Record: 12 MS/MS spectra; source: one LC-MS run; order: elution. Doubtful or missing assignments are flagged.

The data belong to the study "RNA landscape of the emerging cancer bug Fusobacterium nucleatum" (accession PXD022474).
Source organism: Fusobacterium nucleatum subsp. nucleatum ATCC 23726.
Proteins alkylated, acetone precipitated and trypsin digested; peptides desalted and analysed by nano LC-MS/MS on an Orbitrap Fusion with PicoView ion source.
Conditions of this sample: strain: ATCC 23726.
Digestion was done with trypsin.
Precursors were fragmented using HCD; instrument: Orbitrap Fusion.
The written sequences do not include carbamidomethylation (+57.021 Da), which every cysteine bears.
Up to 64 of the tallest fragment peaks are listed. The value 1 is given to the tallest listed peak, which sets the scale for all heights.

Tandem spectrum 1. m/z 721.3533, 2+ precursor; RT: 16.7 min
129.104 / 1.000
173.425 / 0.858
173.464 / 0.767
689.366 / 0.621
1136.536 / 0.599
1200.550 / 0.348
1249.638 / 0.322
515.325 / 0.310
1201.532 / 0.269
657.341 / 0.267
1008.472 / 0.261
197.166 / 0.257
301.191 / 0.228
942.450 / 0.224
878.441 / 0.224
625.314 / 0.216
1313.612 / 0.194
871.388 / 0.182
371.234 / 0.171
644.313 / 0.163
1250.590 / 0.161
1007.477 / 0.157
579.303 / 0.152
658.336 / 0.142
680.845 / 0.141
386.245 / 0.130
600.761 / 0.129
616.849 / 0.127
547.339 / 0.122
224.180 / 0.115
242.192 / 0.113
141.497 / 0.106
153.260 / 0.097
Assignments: 129.104 -> y1-H2O; 689.366 -> precursor-CH4SO(2+); 1136.536 -> y9-CH4SO; 1200.550 -> y9; 942.450 -> y7; 878.441 -> y7-CH4SO; 1313.612 -> y10; 871.388 -> y6; 371.234 -> b3; 579.303 -> y4; 600.761 -> y9(2+); 224.180 -> b2-H2O; 242.192 -> b2
Possible sequences:
1. KIEEAYEEM(ox)RK: very likely, 90%

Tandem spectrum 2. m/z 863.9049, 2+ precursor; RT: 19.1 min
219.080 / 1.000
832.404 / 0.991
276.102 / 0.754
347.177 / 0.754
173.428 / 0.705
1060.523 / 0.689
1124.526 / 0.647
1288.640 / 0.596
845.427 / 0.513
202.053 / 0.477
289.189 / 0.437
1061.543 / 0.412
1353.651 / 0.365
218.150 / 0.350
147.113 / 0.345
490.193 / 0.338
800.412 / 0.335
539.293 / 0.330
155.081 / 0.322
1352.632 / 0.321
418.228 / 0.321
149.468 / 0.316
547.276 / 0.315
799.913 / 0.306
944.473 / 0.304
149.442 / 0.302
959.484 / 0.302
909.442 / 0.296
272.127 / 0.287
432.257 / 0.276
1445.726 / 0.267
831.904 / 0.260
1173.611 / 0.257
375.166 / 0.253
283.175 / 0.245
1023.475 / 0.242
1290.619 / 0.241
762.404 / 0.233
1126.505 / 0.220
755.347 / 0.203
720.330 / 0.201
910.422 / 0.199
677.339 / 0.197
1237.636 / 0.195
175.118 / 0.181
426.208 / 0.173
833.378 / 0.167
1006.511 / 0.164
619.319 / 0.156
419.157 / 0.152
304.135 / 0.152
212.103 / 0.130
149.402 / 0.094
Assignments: 219.080 -> b2; 276.102 -> b3; 347.177 -> a4; 1060.523 -> y10-CH4SO; 1124.526 -> y10; 1288.640 -> y12-CH4SO; 289.189 -> y3; 218.150 -> y2; 147.113 -> y1; 490.193 -> b5; 155.081 -> b2-CH4SO; 1352.632 -> y12; 418.228 -> y4; 547.276 -> y5; 959.484 -> y9-CH4SO; 909.442 -> y8; 272.127 -> internal GVD; 831.904 -> precursor-CH4SO(2+); 1173.611 -> y11-CH4SO; 375.166 -> b4; 1023.475 -> y9; 762.404 -> y7; 619.319 -> y11(2+); 419.157 -> internal M(ox)GVD; 304.135 -> internal M(ox)GV; 212.103 -> b3-CH4SO
Possible sequences:
1. AM(ox)GVDITNM(ox)SKEEAAK: near certain, 99%

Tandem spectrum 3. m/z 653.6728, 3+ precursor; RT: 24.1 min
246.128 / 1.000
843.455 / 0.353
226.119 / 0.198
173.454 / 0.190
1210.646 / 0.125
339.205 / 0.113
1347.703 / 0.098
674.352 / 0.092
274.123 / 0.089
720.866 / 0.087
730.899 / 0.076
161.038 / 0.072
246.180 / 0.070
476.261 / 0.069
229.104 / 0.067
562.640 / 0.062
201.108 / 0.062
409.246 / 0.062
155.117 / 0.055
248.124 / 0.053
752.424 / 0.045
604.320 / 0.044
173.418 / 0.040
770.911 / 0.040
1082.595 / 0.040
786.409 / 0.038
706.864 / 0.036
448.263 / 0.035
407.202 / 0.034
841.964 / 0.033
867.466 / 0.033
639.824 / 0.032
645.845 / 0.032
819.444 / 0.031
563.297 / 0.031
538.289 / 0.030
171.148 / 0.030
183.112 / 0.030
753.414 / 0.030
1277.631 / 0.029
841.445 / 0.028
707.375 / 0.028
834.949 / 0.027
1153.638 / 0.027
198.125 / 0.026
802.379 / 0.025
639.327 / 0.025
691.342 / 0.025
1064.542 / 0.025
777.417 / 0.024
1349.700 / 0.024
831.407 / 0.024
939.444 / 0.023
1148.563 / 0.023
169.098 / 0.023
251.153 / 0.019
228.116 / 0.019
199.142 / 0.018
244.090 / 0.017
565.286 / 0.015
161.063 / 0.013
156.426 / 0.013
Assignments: 246.128 -> a2; 843.455 -> y15(2+); 226.119 -> internal PQ; 1210.646 -> y11; 339.205 -> internal IPQ; 1347.703 -> y12; 674.352 -> y12(2+); 274.123 -> b2; 730.899 -> y13(2+); 246.180 -> y2; 476.261 -> internal PQIH; 562.640 -> y15(3+); 409.246 -> y3; 752.424 -> y6; 604.320 -> internal PQIHGA; 1082.595 -> y9; 786.409 -> y14-NH3(2+); 867.466 -> y7; 538.289 -> y4; 834.949 -> y15-NH3(2+); 1153.638 -> y10; 198.125 -> internal PQ-CO; 251.153 -> internal IH
Possible sequences:
1. CIPQIHGASKDTLEYVK: near certain, 99%

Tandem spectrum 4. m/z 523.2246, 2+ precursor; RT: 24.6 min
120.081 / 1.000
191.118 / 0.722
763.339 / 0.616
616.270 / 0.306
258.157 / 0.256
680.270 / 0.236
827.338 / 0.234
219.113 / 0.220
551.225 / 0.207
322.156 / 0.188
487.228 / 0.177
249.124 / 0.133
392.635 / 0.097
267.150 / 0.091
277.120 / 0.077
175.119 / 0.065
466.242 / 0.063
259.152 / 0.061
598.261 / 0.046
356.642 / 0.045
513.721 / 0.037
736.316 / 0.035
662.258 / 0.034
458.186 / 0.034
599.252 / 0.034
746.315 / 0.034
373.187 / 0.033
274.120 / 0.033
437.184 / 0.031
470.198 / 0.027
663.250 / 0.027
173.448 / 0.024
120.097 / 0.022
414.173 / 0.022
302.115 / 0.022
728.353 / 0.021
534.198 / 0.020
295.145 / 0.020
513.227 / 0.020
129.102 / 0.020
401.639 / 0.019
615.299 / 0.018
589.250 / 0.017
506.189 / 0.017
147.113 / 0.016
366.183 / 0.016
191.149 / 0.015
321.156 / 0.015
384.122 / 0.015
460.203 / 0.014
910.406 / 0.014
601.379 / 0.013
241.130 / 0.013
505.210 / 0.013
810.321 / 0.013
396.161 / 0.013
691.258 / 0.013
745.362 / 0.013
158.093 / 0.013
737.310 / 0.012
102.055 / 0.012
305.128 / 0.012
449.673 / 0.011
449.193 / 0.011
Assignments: 120.081 -> Imm-F; 191.118 -> a2; 763.339 -> y6-CH4SO; 616.270 -> y5-CH4SO; 258.157 -> y2-CH4SO; 680.270 -> y5; 827.338 -> y6; 219.113 -> b2; 551.225 -> y4; 322.156 -> y2; 487.228 -> y4-CH4SO; 249.124 -> internal FE-CO; 267.150 -> internal FF-CO; 277.120 -> internal FE; 175.119 -> y1; 662.258 -> y5-H2O; 373.187 -> y3-CH4SO; 437.184 -> y3; 663.250 -> y5-NH3; 414.173 -> y6(2+); 534.198 -> y4-NH3; 295.145 -> internal FF; 506.189 -> internal FEND; 366.183 -> b3; 910.406 -> y7-CH4SO; 158.093 -> y1-NH3; 102.055 -> Imm-E; 305.128 -> y2-NH3
Possible sequences:
1. AFFENDM(ox)R: near certain, 99%

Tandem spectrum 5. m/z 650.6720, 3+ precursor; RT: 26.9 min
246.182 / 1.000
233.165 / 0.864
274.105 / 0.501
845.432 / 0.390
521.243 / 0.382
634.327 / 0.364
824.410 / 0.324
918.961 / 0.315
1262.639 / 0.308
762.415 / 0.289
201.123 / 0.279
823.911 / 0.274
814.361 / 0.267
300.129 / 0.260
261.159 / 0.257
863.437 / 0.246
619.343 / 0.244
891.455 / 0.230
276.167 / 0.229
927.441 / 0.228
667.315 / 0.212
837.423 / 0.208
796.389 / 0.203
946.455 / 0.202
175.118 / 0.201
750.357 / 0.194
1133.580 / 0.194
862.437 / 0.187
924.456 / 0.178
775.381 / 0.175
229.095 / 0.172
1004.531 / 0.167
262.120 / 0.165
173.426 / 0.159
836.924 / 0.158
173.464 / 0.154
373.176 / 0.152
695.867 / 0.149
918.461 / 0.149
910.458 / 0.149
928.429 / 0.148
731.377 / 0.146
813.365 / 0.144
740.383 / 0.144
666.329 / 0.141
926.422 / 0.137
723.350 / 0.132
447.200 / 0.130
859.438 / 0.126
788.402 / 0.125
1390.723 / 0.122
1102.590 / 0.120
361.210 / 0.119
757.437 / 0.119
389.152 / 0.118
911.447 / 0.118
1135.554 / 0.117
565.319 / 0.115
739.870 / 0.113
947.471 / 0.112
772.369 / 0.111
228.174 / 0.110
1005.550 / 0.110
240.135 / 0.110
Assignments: 246.182 -> y2; 233.165 -> a2; 845.432 -> y14(2+); 521.243 -> y4; 634.327 -> y5; 918.961 -> y15(2+); 1262.639 -> y10; 762.415 -> y6; 300.129 -> internal NNA; 261.159 -> b2; 891.455 -> y7; 837.423 -> y14-NH3(2+) M+1; 946.455 -> b8; 1133.580 -> y9; 1004.531 -> y8; 262.120 -> internal FN; 836.924 -> y14-NH3(2+); 695.867 -> y11(2+); 918.461 -> a8; 910.458 -> y15-NH3(2+); 731.377 -> y12(2+); 447.200 -> internal FNNA; 788.402 -> y13(2+); 1390.723 -> y11; 361.210 -> y3
Possible sequences:
1. IFNNAKEELEKICDVK: near certain, 99%

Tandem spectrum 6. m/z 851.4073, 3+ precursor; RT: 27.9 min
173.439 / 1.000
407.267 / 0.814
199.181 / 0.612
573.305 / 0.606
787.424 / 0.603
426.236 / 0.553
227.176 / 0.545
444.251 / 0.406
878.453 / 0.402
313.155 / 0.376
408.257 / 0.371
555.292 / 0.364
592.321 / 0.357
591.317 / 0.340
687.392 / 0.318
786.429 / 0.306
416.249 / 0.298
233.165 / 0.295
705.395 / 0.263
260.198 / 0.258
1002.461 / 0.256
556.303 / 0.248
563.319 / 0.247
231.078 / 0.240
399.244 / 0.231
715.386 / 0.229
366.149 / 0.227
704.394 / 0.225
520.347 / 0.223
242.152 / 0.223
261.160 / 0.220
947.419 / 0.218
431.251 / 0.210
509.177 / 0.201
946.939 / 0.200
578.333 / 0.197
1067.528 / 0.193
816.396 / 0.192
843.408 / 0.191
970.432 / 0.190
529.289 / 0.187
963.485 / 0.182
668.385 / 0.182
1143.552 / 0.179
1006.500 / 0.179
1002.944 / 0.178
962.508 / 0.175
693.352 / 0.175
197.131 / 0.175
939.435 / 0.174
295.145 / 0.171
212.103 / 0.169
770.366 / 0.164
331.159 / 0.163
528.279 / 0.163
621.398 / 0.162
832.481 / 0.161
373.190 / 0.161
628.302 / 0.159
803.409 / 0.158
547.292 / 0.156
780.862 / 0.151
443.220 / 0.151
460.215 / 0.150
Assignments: 199.181 -> a2; 227.176 -> b2; 878.453 -> y7; 715.386 -> y6; 1143.552 -> y9; 1006.500 -> y8; 1002.944 -> b17-H2O(2+)
Possible sequences:
1. ILLQQAFDEM(ox)M(ox)GHQYANVQQR: very likely, 90%

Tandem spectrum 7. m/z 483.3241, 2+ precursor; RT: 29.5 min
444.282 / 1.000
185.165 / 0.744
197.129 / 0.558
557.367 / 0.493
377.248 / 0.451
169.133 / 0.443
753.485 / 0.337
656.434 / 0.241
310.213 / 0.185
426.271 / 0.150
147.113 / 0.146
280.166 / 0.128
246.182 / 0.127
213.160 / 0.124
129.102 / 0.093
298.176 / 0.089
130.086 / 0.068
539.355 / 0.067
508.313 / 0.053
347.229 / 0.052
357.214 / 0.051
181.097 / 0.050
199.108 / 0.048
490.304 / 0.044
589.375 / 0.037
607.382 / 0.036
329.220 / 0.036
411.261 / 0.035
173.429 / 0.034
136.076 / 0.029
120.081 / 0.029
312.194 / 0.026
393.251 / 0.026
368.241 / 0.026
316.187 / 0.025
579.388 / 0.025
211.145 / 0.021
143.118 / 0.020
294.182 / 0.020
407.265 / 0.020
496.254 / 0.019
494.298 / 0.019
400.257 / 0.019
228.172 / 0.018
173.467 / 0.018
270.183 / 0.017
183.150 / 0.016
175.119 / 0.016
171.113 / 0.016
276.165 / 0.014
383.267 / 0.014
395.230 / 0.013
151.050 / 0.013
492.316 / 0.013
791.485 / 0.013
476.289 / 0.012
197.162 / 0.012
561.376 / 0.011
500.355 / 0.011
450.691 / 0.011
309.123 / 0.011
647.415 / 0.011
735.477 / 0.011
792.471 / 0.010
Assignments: 444.282 -> y4; 185.165 -> a2; 197.129 -> internal PV; 557.367 -> y5; 377.248 -> y7(2+); 169.133 -> internal PV-CO; 753.485 -> y7; 656.434 -> y6; 310.213 -> b3; 426.271 -> y4-H2O; 147.113 -> y1; 280.166 -> internal PTV-H2O; 246.182 -> y2; 213.160 -> b2; 129.102 -> y1-H2O; 298.176 -> internal PTV; 130.086 -> y1-NH3; 539.355 -> y5-H2O; 508.313 -> internal PVIPT; 347.229 -> y3; 181.097 -> internal PT-H2O; 199.108 -> internal PT; 607.382 -> internal PVIPTV; 329.220 -> y3-H2O; 411.261 -> internal VIPT; 312.194 -> internal IPT; 368.241 -> y7-H2O(2+); 211.145 -> internal IP; 294.182 -> internal IPT-H2O; 407.265 -> internal PVIP; 228.172 -> y2-H2O; 270.183 -> y5-H2O(2+); 183.150 -> internal IP-CO; 171.113 -> internal PT-CO; 735.477 -> y7-H2O
Possible sequences:
1. VIPVIPTVK: near certain, 99%

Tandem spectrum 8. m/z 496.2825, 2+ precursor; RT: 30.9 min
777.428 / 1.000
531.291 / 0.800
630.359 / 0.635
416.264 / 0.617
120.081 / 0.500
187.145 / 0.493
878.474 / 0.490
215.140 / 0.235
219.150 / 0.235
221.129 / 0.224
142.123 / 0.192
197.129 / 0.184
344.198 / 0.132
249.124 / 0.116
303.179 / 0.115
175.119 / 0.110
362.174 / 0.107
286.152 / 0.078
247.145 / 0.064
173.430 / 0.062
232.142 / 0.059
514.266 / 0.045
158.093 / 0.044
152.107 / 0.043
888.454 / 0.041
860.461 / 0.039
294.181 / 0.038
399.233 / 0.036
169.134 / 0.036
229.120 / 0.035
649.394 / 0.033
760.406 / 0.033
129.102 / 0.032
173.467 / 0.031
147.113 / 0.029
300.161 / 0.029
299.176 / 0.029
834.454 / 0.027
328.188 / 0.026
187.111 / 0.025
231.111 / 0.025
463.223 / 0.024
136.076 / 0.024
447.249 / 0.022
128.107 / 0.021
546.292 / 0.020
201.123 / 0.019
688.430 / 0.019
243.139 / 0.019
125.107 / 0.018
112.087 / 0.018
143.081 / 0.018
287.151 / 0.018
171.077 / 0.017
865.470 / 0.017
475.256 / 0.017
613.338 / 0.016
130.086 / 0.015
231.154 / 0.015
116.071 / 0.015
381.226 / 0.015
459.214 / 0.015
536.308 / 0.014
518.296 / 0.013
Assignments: 777.428 -> y7; 531.291 -> y5; 630.359 -> y6; 416.264 -> y4; 120.081 -> Imm-F; 187.145 -> a2; 878.474 -> y8; 215.140 -> b2; 219.150 -> internal FV-CO; 221.129 -> internal TF-CO; 197.129 -> b2-H2O; 344.198 -> b3-H2O; 249.124 -> internal TF; 303.179 -> y3; 175.119 -> y1; 362.174 -> internal FVD; 286.152 -> y3-NH3; 247.145 -> internal FV; 232.142 -> y2; 514.266 -> y5-NH3; 158.093 -> y1-NH3; 860.461 -> y8-H2O; 399.233 -> y4-NH3; 229.120 -> internal DL; 760.406 -> y7-NH3; 328.188 -> internal VDL; 463.223 -> internal TFVD; 201.123 -> internal DL-CO; 112.087 -> Imm-R-NH3; 475.256 -> internal FVDL; 613.338 -> y6-NH3
Possible sequences:
1. ITFVDLAGR: near certain, 99%

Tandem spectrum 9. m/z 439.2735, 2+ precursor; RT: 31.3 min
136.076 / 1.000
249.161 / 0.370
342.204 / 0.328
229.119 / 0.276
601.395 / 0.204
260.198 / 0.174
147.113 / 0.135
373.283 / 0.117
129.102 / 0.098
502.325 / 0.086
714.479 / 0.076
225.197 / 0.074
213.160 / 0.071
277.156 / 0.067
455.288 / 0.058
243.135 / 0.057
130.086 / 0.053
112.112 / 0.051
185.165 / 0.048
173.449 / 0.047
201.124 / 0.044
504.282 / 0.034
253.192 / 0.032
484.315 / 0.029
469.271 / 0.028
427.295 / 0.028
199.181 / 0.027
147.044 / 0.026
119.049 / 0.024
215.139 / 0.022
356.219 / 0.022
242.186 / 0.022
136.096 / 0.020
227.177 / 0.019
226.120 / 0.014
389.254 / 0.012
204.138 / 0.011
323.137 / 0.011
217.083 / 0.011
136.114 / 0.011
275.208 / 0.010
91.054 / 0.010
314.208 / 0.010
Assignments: 136.076 -> Imm-Y; 249.161 -> a2; 342.204 -> internal LVE; 229.119 -> internal VE; 601.395 -> y5; 260.198 -> y2; 147.113 -> y1; 373.283 -> y3; 129.102 -> y1-H2O; 502.325 -> y4; 714.479 -> y6; 213.160 -> internal LV; 277.156 -> b2; 455.288 -> internal LVEL; 243.135 -> internal EL; 130.086 -> y1-NH3; 185.165 -> internal LV-CO; 201.124 -> internal VE-CO; 484.315 -> y4-H2O; 199.181 -> internal LL-CO; 215.139 -> internal EL-CO; 356.219 -> internal ELL; 242.186 -> y2-H2O; 227.177 -> internal LL
Possible sequences:
1. YLVELLK: near certain, 99%

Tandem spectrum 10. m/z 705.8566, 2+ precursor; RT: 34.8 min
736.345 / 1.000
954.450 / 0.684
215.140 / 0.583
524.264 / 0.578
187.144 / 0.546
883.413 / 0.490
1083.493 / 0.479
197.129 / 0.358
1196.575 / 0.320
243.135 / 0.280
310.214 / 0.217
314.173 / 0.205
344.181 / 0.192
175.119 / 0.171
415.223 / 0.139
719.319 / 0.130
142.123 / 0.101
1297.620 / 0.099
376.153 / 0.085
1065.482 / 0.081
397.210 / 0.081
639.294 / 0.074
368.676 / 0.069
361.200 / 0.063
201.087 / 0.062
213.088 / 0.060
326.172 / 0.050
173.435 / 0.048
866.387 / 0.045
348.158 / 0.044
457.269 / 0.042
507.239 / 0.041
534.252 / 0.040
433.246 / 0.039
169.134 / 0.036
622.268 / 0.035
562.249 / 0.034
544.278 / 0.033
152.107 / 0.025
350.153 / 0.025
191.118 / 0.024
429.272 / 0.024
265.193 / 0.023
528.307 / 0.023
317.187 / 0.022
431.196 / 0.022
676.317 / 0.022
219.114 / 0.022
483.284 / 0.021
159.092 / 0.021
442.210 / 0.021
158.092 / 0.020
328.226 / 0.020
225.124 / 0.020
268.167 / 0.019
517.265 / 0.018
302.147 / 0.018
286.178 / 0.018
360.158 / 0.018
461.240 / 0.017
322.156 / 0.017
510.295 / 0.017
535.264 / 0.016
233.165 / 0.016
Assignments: 736.345 -> y5; 954.450 -> y7; 215.140 -> b2; 524.264 -> y3; 187.144 -> a2; 883.413 -> y6; 1083.493 -> y8; 197.129 -> b2-H2O; 1196.575 -> y9; 243.135 -> internal LE; 310.214 -> b3-H2O; 314.173 -> internal LEA; 344.181 -> internal TLE; 175.119 -> y1; 415.223 -> internal TLEA; 719.319 -> y5-NH3; 1297.620 -> y10; 376.153 -> internal PDY; 1065.482 -> y8-H2O; 639.294 -> y4; 368.676 -> y5(2+); 361.200 -> y2; 201.087 -> internal EA; 213.088 -> internal PD; 326.172 -> internal TLE-H2O; 866.387 -> y6-NH3; 348.158 -> internal EAF; 457.269 -> b4; 507.239 -> y3-NH3; 622.268 -> y4-NH3; 350.153 -> internal YW; 191.118 -> internal AF-CO; 429.272 -> a4; 528.307 -> b5; 431.196 -> internal AFPD; 219.114 -> internal AF; 159.092 -> Imm-W; 442.210 -> y6(2+); 158.092 -> y1-NH3; 328.226 -> b3; 225.124 -> internal LE-H2O; 360.158 -> internal FPD; 461.240 -> internal LEAF; 322.156 -> internal YW-CO; 510.295 -> b5-H2O
Possible sequences:
1. ITLEAFPDYWR: near certain, 99%

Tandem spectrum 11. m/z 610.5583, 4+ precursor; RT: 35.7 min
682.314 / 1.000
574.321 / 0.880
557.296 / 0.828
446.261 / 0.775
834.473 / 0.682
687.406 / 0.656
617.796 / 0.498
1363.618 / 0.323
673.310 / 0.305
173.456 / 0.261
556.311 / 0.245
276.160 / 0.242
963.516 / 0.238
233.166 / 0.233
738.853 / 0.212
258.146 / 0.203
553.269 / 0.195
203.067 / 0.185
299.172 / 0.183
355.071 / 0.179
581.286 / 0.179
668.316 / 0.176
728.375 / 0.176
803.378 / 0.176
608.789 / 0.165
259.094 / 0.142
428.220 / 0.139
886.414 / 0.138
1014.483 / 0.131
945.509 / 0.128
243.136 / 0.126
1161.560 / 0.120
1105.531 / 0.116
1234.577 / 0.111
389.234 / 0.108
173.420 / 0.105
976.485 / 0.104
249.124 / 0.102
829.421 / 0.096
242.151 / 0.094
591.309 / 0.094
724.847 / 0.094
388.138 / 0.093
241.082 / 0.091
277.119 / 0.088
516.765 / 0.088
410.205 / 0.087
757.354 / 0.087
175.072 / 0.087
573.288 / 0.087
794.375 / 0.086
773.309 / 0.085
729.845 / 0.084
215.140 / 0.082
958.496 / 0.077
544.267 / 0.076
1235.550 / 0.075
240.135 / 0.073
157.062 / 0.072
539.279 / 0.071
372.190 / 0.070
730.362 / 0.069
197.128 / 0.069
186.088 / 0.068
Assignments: 682.314 -> b11(2+); 574.321 -> y5; 557.296 -> y5-NH3; 446.261 -> y4; 834.473 -> y7; 687.406 -> y6; 617.796 -> b10(2+); 1363.618 -> b11; 673.310 -> b11-H2O(2+); 556.311 -> y5-H2O; 963.516 -> y8; 738.853 -> b12(2+); 258.146 -> y2-H2O; 553.269 -> b9(2+); 203.067 -> b2; 299.172 -> internal IQG; 728.375 -> b6; 803.378 -> b13(2+); 608.789 -> b10-H2O(2+); 259.094 -> internal EE; 945.509 -> y8-H2O; 243.136 -> internal EI; 1105.531 -> b9; 1234.577 -> b10; 976.485 -> b8; 249.124 -> internal TF; 829.421 -> b7; 242.151 -> internal IQ; 591.309 -> b5; 388.138 -> internal EEE; 241.082 -> internal EE-H2O; 277.119 -> internal FE; 175.072 -> a2; 794.375 -> b13-H2O(2+); 729.845 -> b12-H2O(2+); 215.140 -> internal EI-CO; 544.267 -> b9-H2O(2+); 186.088 -> internal QG
Possible sequences:
1. SDFKLHTFEEEIEFIQGLEK: near certain, 99%

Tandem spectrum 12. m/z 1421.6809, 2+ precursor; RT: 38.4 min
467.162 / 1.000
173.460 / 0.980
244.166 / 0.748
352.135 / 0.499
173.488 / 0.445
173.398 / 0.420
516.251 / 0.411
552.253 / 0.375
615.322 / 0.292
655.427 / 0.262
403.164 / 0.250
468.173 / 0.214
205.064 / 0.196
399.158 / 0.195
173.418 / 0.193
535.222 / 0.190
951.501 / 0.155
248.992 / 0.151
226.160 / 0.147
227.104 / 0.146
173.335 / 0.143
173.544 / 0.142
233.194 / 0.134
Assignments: 467.162 -> b4; 244.166 -> y2; 352.135 -> b3; 516.251 -> b5-CH4SO; 655.427 -> y6; 403.164 -> b4-CH4SO; 205.064 -> b2
Possible sequences:
1. M(ox)GFDIVDGPEIETVEYNFDALNIPK: toss-up, 60%
2. something unlisted: toss-up, 40%